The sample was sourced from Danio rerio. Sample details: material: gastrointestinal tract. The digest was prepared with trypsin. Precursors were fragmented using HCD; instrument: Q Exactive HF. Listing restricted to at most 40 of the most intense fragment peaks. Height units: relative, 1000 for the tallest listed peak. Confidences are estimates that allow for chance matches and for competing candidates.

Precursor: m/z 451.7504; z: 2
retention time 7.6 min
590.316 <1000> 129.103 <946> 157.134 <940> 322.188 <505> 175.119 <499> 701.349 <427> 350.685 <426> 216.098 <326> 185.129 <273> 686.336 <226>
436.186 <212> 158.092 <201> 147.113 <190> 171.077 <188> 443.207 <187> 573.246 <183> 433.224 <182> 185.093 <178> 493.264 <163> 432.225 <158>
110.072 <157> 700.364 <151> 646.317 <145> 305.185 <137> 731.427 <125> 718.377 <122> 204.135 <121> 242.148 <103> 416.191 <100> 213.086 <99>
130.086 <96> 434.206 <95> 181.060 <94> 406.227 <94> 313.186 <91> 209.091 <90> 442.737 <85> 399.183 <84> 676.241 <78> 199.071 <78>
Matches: {"AIQPSTTGK": 0.99}
PTMs: none | Elemental formula: C38H67N11O14 | Calculated mass: 901.4869 Da | Cleavages seen: 7 of 8 | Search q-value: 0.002 | Protein's organism: Danio rerio | Specificity: one end was not made by the enzyme
Peak identities: 590.316: y6, 129.103: y1-H2O, 157.134: a2, 701.349: y7-NH3, 350.685: y7-H2O 2+, 185.129: b2, 147.113: y1, 185.093: int. PS, 493.264: y5, 700.364: y7-H2O, 305.185: y3, 718.377: y7, 204.135: y2, 242.148: int. IQ, 130.086: y1-NH3, 406.227: y4, 313.186: b3, 442.737: parent-H2O 2+